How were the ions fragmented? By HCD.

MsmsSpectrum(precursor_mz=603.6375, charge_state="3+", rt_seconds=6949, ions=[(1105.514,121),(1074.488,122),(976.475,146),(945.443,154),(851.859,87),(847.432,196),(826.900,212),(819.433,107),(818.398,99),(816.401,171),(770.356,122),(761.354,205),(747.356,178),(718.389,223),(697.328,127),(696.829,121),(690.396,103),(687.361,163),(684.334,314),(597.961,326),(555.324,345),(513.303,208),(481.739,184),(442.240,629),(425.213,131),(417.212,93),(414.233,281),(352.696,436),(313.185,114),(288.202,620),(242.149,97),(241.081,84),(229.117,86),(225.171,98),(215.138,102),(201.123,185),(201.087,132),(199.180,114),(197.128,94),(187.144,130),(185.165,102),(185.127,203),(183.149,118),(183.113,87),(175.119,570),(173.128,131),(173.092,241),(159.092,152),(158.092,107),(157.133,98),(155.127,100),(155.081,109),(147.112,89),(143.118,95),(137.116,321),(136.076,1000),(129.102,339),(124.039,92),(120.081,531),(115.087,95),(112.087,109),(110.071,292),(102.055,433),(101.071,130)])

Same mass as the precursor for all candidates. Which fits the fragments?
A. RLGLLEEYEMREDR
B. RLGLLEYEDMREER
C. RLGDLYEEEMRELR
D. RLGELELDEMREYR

The peptide is RLGDLYEEEMRELR (C).

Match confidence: 0.99
Ion assignments: y1 at 175.119, y2 at 288.202, y5^2 at 352.696, y7^2 at 481.739, y10^2 at 684.334, y12^2 at 770.356, y13^2 at 826.900, b4 at 442.240, b5 at 555.324, b6 at 718.389, b7 at 847.432, b8 at 976.475, b9 at 1105.514, b11^2 at 696.829, b12^2 at 761.354, y1-17 at 158.092, y5-17 at 687.361, y6-17 at 816.401, y7-17 at 945.443, y8-17 at 1074.488, b4-17 at 425.213, a6 at 690.396, a7 at 819.433, p-17^3 at 597.961, DL-28 internal at 201.123, DL internal at 229.117, Imm-E at 102.055, Imm-R-17 at 112.087, Imm-Y at 136.076, b11^2+i at 697.328